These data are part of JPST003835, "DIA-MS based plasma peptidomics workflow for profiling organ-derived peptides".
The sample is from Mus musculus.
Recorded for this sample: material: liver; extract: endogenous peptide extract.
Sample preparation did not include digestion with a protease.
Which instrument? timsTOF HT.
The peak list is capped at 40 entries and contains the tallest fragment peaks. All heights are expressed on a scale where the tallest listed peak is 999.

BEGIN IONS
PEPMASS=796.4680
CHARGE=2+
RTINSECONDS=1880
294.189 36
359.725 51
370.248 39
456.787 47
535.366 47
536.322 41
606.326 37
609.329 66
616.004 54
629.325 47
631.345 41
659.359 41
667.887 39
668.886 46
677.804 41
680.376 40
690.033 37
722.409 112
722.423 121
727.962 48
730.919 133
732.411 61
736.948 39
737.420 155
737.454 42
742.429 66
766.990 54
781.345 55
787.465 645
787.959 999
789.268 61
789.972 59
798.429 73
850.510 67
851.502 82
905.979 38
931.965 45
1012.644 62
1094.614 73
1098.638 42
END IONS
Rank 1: QKLQMILKDYAKL
Posterior probability: 0.99
Competing matches: none close
Molecular formula: C73H126N18O19S | Monoisotopic mass: 1590.9167 Da | Precursor mass error: +3.0 ppm | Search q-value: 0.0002 | From protein: Peroxisomal multifunctional enzyme type 2 (Hsd17b4, P51660) | Position in protein: 723-735 | Taxon: Mus musculus | Observed mass: 1590.921 Da | Order not shown by the fragments: Q1-L3, M5-I6, A11-K12
Fragment annotation:
370.248 → b3
609.329 → y5
631.345 → b10++
722.409 → b12-NH3++
730.919 → b12++
737.420 → y6
742.429 → b6
787.465 → p-H2O++
787.959 → p-NH3++
850.510 → y7
1094.614 → y9
1098.638 → b9